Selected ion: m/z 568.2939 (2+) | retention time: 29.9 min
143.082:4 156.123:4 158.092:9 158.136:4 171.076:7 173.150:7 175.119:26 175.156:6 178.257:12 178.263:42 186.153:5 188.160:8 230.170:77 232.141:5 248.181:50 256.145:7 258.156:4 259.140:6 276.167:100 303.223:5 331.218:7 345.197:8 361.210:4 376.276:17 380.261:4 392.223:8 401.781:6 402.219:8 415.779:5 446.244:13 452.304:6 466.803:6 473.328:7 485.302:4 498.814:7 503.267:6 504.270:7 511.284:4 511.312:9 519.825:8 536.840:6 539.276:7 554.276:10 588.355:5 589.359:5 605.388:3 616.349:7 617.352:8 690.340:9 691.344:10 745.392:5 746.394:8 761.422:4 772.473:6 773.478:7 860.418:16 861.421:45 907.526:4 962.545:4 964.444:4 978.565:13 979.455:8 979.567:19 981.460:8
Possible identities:
1. [TMT6plex]-TDGLEDTR [99%]
Mods: a TMT 6/10/11-plex tag on the N-terminus
Formula: C43[13C]4H79N12[15N]O19
Theoretical neutral mass: 1134.5720 Da
Precursor error: +1.1 ppm
Intensity explained: 39%
Cleavages seen: 7 of 7
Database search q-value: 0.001
Residues the ladder does not order: none
Fragment matches: 175.119 y1 | 276.167 y2 | 690.340 y6 | 331.218 b1 | 446.244 b2 | 503.267 b3 | 616.349 b4 | 745.392 b5 | 860.418 b6 | 158.092 y1-NH3 | 258.156 y2-H2O | 259.140 y2-NH3 | 303.223 a1 | 588.355 a4 | 230.170 cleaved tag

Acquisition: Species: Cricetulus griseus. The study compares the proteomes of antibody-producing Chinese hamster lung (CHL-YN) cells, antibody-producing CHO-K1 cells and Chinese hamster lung tissue. The aim is to find which features of the fast-growing CHL-YN host come from the tissue and which are unique to the cell line. Biological triplicates of each group were TMT10plex-labelled, pooled and fractionated into 24 fractions, so each run holds all groups. Protease for the digest: trypsin. Fragmentation by HCD; spectra measured on Orbitrap Fusion Lumos.